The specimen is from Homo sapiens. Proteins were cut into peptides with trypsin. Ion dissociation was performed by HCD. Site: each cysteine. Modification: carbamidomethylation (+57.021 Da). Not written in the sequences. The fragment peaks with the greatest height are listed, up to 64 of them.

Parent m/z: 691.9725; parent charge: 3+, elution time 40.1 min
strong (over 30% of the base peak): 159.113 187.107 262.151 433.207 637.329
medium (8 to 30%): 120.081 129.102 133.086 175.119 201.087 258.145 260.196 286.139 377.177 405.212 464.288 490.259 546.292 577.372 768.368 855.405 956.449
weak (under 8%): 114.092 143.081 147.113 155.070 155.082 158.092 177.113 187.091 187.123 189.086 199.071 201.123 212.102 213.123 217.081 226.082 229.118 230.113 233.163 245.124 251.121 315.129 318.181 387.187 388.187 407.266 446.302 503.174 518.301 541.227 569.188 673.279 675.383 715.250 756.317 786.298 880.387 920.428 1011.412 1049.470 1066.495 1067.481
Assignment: SVAENGDTDTQTSMFLDSR, probability 0.99
Mods: none
Mass error: -0.0 ppm
Intensity explained: 67%
Backbone bonds with an ion: 12 of 18
Protein: ZZ-type zinc finger-containing protein 3 (ZZZ3, Q8IYH5)
Location: 238-256
Organism: Homo sapiens
Precursor neutral mass: 2072.896 Da
Order not shown by the fragments: S1-V2, N5-D7, T8-Q11
Annotated peaks: 120.081 Imm-F | 158.092 y1-NH3 | 159.113 a2 | 175.119 y1 | 187.107 b2 | 189.086 int TS | 199.071 int DT-H2O | 201.087 int AE | 201.123 int LD-CO | 212.102 int TQ-H2O | 217.081 int DT | 229.118 int LD | 230.113 int TQ | 245.124 y2-NH3 | 258.145 b3 | 262.151 y2 | 315.129 int AEN | 377.177 y3 | 387.187 b4 | 490.259 y4 | 541.227 b6-NH3 | 637.329 y5 | 673.279 b7 | 756.317 b8-H2O | 768.368 y6 | 855.405 y7 | 956.449 y8 | 1066.495 y9-H2O | 1067.481 y9-NH3